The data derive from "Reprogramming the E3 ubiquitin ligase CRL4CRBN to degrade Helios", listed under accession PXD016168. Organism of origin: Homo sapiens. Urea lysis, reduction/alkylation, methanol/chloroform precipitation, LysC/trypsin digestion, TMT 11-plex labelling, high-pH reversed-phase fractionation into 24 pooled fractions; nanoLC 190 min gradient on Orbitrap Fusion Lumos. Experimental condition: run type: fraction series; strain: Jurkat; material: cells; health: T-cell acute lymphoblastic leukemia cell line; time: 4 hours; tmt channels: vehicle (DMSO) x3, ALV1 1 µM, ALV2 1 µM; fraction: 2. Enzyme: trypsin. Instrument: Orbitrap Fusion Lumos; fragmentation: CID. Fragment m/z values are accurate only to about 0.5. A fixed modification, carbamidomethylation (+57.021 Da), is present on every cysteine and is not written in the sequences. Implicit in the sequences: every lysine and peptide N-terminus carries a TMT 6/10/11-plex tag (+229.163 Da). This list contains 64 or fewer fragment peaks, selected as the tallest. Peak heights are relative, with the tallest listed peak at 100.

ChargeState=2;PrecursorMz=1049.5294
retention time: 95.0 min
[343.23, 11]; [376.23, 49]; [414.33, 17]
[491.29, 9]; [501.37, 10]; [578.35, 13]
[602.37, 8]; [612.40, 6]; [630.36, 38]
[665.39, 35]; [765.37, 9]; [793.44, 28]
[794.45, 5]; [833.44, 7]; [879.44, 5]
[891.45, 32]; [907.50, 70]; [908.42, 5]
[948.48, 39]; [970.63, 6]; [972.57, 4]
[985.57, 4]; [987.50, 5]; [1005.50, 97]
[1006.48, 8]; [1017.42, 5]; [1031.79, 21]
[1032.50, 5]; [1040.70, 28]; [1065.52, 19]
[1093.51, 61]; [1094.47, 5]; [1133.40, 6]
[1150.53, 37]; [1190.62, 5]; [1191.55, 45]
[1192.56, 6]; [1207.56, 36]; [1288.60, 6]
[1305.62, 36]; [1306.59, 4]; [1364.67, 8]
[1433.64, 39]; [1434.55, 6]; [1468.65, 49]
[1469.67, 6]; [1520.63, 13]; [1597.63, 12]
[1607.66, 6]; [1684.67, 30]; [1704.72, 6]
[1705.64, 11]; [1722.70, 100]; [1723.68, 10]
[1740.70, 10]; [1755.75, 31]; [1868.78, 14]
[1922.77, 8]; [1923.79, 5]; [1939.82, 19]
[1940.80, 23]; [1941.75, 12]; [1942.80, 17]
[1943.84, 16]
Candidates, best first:
  LASEYNWGGPESSDK	secure
Modified residues: only the fixed ones
Elemental formula: C87[13C]8H142N20[15N]2O31
Bonds covered: 13 of 14
Protein match: N-terminal kinase-like protein (SCYL1, Q96KG9)
Protein positions: 721-735
Protein's organism: Homo sapiens
Observed mass: 2097.044 Da
Fragment ions: 376.23 = y1, 491.29 = y2, 578.35 = y3, 665.39 = y4, 891.45 = y6, 948.48 = y7, 1005.50 = y8, 1191.55 = y9, 1305.62 = y10, 1468.65 = y11, 1597.63 = y12, 1684.67 = y13, 1755.75 = y14, 343.23 = b1, 414.33 = b2, 501.37 = b3, 630.36 = b4, 793.44 = b5, 907.50 = b6, 1093.51 = b7, 1150.53 = b8, 1207.56 = b9, 1433.64 = b11, 1520.63 = b12, 1607.66 = b13, 1722.70 = b14, 987.50 = y8-18, 1288.60 = y10-17, 612.40 = b4-18, 1133.40 = b8-17, 1190.62 = b9-17, 1704.72 = b14-18, 1705.64 = b14-17, 602.37 = a4, 765.37 = a5, 879.44 = a6, 1065.52 = a7, 1040.70 = parent-18^2+, 908.42 = b6 iso1, 1006.48 = y8 iso1, 1094.47 = b7 iso1, 1192.56 = y9 iso1, 1306.59 = y10 iso1, 1434.55 = b11 iso1, 1469.67 = y11 iso1, 1723.68 = b14 iso1